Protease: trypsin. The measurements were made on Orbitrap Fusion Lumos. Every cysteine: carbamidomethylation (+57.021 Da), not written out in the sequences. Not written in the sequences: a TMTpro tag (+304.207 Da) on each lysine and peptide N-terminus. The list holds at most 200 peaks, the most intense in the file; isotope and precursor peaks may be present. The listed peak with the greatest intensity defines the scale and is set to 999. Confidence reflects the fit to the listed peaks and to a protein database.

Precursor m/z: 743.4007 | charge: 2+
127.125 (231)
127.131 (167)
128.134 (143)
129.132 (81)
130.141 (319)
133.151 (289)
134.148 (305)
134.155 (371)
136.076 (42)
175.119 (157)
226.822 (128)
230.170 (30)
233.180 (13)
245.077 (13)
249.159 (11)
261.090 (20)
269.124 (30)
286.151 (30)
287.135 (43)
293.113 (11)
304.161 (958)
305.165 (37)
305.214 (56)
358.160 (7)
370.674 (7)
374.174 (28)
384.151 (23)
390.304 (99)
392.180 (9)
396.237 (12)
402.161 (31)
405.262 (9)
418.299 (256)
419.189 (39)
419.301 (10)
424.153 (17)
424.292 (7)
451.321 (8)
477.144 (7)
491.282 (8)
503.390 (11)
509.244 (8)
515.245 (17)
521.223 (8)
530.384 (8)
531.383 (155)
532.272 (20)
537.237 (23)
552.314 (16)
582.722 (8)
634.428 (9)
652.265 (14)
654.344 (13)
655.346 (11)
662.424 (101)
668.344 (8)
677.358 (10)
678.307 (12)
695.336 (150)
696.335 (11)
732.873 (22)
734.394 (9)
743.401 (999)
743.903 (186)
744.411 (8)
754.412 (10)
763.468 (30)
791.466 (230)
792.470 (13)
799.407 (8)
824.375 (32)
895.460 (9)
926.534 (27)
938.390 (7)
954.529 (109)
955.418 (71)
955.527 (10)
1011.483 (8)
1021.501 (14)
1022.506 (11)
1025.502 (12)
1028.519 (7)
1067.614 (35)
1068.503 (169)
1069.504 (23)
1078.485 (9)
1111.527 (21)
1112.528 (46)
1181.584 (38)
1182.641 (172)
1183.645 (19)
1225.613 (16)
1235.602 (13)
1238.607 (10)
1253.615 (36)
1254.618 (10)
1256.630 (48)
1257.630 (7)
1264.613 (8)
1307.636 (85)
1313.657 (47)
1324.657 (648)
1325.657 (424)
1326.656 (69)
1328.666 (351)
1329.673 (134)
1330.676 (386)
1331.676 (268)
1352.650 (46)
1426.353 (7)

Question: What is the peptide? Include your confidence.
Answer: IIMEYLDER (99%)

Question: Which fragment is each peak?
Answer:
mz,ion
175.119,y1 +R
304.161,y2 +E
419.189,y3 +D
532.272,y4 +L
695.336,y5 +Y
824.375,y6 +E
955.418,y7 +M
1068.503,y8 +I
418.299,b1 +I
531.383,b2 +I
662.424,b3 +M
791.466,b4 +E
954.529,b5 +Y
1067.614,b6 +L
1182.641,b7 +D
286.151,y2-H2O
287.135,y2-NH3
402.161,y3-NH3
515.245,y4-NH3
678.307,y5-NH3
938.390,y7-NH3
390.304,a1
503.390,a2
634.428,a3
763.468,a4
926.534,a5
734.394,parent-H2O++
743.401,parent++
245.077,internal DE
261.090,internal ME
293.113,internal EY
358.160,internal LDE
374.174,internal IME
392.180,internal YLD
424.153,internal MEY
521.223,internal EYLD
537.237,internal IMEY
136.076,Imm-Y
305.214,intact tag
127.125,reporter
127.131,reporter
128.134,reporter
129.132,reporter
130.141,reporter
133.151,reporter
134.148,reporter
134.155,reporter
305.165,y2 iso1
419.301,b1 iso1
696.335,y5 iso1
743.903,parent++ iso1
744.411,parent++ iso2
792.470,b4 iso1
955.527,b5 iso1
1069.504,y8 iso1
1183.645,b7 iso1